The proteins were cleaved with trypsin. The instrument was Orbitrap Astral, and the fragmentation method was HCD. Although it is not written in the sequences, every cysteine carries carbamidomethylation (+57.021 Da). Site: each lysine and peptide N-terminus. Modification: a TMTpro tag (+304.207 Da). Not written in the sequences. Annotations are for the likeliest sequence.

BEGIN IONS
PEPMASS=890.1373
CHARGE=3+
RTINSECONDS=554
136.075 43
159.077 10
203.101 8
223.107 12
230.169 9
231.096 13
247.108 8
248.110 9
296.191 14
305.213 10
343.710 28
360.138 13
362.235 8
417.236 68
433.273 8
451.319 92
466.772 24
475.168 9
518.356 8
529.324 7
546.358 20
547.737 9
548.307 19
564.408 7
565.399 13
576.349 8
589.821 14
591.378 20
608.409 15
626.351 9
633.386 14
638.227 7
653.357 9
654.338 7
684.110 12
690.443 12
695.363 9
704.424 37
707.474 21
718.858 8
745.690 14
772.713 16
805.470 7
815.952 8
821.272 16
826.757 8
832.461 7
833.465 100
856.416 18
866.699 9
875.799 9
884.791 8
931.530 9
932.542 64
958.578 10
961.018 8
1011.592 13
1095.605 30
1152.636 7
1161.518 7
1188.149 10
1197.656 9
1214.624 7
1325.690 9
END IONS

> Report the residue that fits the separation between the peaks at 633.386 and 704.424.
The peaks are 71.038 apart, matching alanine (A) with residue mass 71.037.

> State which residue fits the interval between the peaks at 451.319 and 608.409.
That is a gap of 157.090, so it matches arginine (R) with citrullination (residue mass 157.085).

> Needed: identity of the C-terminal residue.
Lysine [K].

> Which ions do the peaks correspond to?
y1 +K: 451.319
y2 +R[Deamidated]: 608.409
y3 +V: 707.474
b1 +G: 362.235
b2 +A: 433.273
b3 +I: 546.358
b4 +S: 633.386
b5 +A: 704.424
b6 +E: 833.465
b7 +V: 932.542
b8 +Y: 1095.605
b10 +TE: 1325.690
y2-17: 591.378
y2-17^2: 296.191
y3-17: 690.443
y6-17: 1011.592
y8-17: 1197.656
a3: 518.356
a6: 805.470
internal SA: 159.077
internal TE-28: 203.101
internal TE: 231.096
internal TEE: 360.138
internal TEED: 475.168
immonium Y: 136.075
whole tag: 305.213

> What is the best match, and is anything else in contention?
GAISAEVYTEEDAASYVR[Deamidated]K
Match confidence: 90%
Not ruled out: none close

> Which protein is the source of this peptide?
cAMP-dependent protein kinase type I-alpha regulatory subunit (PRKAR1A, P10644), residues 98 to 116.

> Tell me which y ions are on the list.
y1, y2 and y3.

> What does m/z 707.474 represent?
The signal at m/z 707.474 corresponds to y3, namely the last 3 residues (VRK), charge 1+.